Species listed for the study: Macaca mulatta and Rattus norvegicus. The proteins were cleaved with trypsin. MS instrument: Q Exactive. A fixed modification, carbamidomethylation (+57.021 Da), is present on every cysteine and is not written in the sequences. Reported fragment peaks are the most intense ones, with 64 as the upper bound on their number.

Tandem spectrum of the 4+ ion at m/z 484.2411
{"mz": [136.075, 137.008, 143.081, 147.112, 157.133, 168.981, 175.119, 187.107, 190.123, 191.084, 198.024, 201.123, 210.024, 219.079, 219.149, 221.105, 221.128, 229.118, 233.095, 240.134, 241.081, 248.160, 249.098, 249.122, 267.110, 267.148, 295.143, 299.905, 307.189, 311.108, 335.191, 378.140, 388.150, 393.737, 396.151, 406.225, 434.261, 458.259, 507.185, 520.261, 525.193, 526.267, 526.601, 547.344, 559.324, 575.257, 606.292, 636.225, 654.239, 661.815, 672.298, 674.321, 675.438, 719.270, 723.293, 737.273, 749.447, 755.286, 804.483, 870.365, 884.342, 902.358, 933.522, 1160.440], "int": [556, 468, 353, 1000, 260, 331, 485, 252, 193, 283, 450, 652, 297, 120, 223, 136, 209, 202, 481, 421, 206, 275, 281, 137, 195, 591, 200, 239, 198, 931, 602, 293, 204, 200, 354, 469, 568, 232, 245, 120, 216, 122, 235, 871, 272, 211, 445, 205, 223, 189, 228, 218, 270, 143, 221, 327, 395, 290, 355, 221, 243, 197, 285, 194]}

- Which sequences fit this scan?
  VEEHEETFEEKLVSTK (confidence 99%)

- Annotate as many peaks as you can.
  y1 at 147.112, a2 at 201.123, b2 at 229.118, y2 at 248.160, y3 at 335.191, internal EEH-H2O at 378.140, y7-H2O^2 at 393.737, internal EEH at 396.151, y4 at 434.261, y8-H2O^2 at 458.259, internal EEHE at 525.193, y13^3 at 526.267, y5 at 547.344, y6 at 675.438, y7 at 804.483, y8 at 933.522

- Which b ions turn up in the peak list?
  b2.

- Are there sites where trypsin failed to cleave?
  missed=1; after K11.

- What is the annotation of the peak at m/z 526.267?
  That's y13^3 at m/z 526.267, in other words the last 13 residues (HEETFEEKLVSTK), charge 3+.

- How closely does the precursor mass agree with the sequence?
  The mass error is +1.9 ppm, as the calculated m/z is 484.2402.